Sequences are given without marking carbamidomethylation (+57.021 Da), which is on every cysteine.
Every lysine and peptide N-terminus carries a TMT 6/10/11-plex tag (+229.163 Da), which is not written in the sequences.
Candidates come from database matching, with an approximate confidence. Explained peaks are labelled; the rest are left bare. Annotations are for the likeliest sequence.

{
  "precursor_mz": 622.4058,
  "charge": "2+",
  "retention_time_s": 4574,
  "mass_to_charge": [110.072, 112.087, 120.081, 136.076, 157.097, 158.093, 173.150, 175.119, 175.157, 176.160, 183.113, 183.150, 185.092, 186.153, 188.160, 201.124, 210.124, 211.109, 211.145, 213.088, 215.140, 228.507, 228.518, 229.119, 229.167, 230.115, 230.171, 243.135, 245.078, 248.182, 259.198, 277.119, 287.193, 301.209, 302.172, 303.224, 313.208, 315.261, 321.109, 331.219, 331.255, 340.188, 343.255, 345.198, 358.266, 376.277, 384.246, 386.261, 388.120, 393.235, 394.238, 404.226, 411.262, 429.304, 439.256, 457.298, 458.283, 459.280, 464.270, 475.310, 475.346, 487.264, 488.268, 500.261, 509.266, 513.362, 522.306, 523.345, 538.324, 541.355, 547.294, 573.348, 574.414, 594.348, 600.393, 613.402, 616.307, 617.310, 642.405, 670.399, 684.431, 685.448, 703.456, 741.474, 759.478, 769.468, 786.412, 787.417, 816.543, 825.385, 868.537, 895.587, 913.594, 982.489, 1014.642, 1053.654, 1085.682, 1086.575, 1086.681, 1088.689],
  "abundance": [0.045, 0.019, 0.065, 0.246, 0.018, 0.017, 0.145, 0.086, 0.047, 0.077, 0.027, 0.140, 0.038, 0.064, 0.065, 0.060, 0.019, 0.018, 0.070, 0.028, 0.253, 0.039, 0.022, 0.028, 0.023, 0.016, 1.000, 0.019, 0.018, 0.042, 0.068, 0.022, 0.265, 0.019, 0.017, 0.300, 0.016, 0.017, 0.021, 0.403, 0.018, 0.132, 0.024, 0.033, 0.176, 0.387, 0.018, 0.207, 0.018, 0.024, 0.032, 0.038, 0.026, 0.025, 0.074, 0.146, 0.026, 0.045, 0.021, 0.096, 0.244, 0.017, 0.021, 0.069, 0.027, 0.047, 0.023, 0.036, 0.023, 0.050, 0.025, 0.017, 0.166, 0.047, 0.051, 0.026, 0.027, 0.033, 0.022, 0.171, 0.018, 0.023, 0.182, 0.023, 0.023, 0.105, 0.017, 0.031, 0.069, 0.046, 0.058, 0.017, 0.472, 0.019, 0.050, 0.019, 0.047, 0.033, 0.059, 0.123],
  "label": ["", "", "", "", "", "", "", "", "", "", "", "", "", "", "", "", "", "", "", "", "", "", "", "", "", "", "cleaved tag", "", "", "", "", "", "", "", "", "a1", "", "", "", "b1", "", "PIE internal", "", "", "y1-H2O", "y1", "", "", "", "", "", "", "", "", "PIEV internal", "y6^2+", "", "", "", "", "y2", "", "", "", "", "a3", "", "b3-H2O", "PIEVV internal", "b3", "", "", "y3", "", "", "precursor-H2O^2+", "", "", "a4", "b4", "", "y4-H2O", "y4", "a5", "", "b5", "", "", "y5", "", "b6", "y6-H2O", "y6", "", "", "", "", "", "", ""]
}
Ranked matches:
#1 TPIEVVK, near certain
Molecular formula: C52[13C]8H104N10[15N]2O15
Intensity explained: 54%
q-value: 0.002
Taxon: Saccharomyces cerevisiae
Precursor neutral mass: 1242.797 Da
Order not fixed by the main ion series: none

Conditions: The biological material was derived from Saccharomyces cerevisiae. Conditions of this sample: strain: BY4743 (diploid); material: isolated nuclei. The protein sample was treated with trypsin for digestion. Instrument of acquisition: Q Exactive.